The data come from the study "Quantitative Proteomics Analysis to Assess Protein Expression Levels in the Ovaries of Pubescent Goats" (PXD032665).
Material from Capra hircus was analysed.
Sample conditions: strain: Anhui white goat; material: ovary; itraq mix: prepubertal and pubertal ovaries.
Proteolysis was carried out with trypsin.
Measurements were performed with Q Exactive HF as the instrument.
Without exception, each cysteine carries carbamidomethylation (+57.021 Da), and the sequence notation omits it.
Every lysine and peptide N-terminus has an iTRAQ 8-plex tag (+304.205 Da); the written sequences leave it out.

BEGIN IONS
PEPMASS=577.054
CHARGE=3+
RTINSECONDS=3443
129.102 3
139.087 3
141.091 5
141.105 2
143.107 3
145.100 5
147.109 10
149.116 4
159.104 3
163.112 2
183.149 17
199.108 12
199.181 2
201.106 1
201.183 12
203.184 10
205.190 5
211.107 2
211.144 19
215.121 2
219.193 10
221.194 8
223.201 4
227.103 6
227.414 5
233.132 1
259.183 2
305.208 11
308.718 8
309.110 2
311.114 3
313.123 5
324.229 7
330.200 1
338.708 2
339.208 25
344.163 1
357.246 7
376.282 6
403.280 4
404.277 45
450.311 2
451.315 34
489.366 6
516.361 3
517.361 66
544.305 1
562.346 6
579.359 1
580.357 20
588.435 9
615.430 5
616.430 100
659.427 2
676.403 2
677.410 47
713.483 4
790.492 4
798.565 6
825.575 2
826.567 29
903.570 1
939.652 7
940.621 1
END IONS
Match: VLVPLLLPEK [99%]
Modified residues: only the fixed ones
Elemental formula: C69[13C]14H145N17[15N]2O19
Explained intensity: 74%
Bonds covered: 9 of 9
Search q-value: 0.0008
Taxon: Capra hircus
Assigned peaks: PL-CO internal 183.149, PE-CO internal 199.108, PL internal 211.144, PE internal 227.103, whole tag 305.208, y3-H2O 2+ 330.200, y3 2+ 339.208, a1 376.282, b1 404.277, y1 451.315, a2 489.366, b2 517.361, y2-H2O 562.346, y2 580.357, a3 588.435, b3 616.430, y3 677.410, b4 713.483, y4 790.492, a5 798.565, b5 826.567, y5 903.570, b6 939.652